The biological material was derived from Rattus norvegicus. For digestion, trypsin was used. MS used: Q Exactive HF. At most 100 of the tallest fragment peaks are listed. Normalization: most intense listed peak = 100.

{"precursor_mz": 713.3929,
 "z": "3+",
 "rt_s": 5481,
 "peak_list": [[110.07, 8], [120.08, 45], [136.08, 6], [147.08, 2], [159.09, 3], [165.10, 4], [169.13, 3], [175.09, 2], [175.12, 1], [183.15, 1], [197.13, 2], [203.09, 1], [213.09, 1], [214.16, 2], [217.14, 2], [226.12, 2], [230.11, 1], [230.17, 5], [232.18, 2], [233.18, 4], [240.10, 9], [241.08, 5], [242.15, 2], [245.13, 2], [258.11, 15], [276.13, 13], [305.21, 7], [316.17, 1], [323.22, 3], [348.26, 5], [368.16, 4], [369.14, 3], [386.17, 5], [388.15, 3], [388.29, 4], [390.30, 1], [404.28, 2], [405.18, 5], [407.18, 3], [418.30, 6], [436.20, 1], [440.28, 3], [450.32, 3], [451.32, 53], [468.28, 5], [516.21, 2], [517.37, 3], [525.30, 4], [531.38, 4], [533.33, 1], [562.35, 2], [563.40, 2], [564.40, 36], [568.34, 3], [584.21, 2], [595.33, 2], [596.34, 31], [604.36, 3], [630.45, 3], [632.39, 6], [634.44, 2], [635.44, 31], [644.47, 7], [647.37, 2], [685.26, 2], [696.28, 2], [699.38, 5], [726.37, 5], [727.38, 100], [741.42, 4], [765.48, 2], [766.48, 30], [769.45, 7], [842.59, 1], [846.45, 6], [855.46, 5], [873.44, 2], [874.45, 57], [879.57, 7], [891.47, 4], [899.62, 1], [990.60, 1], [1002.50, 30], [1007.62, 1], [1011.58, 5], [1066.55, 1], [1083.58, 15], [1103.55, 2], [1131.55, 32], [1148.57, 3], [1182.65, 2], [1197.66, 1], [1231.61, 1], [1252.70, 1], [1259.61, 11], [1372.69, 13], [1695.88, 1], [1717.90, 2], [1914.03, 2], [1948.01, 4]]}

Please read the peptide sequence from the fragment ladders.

The precursor at m/z 713.3929, charge 3+, has a neutral mass of 2137.157 Da.

y ladder, starting at 19.018 for water plus a proton, read from the C-terminus:
y1 451.32: +432.30 = K(+304.21)
y2 564.40: +113.08 = L/I
y3 635.44: +71.04 = A
y4 766.48: +131.04 = M
y5 879.57: +113.09 = L/I
y6 1007.62: +128.05 = Q
From the final y ion to the whole peptide (MH+): 1130.54 = an open gap

b ladder, starting at 1.007 for a proton, read from the N-terminus:
b1 468.28: +467.27 = Y with the terminal +304.21
b2 525.30: +57.02 = G
b3 596.34: +71.04 = A
b4 727.38: +131.04 = M
b5 874.45: +147.07 = F
b6 1002.50: +128.05 = Q
b7 1131.55: +129.05 = E
b8 1259.61: +128.06 = Q
b9 1372.69: +113.08 = L/I

The peptide matched here is (tmtpro)-YGAMFQEQLMALK(tmtpro); its mass is calculated as 2137.156 Da. The mass differences alone cannot distinguish L from I.

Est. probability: 99%
Interpreted peaks: 120.08 (immonium F); 136.08 (immonium Y); 175.09 (AM-CO internal); 203.09 (AM internal); 214.16 (QL-CO internal); 217.14 (LM-CO internal); 230.11 (QE-CO internal); 240.10 (QE-H2O internal); 242.15 (QL internal); 245.13 (LM internal); 258.11 (QE internal); 276.13 (FQ internal); 305.21 (tag ion); 316.17 (LMA internal); 368.16 (QEQ-H2O internal); 386.17 (QEQ internal); 405.18 (FQE internal); 407.18 (MFQ internal); 440.28 (y5^2); 451.32 (y1); 468.28 (b1); 525.30 (b2); 564.40 (y2); 568.34 (a3); 596.34 (b3); 635.44 (y3); 699.38 (a4); 727.38 (b4); 766.48 (y4); 846.45 (a5); 874.45 (b5); 879.57 (y5); 990.60 (y6-NH3); 1002.50 (b6); 1007.62 (y6); 1103.55 (a7); 1131.55 (b7); 1231.61 (a8); 1259.61 (b8); 1372.69 (b9)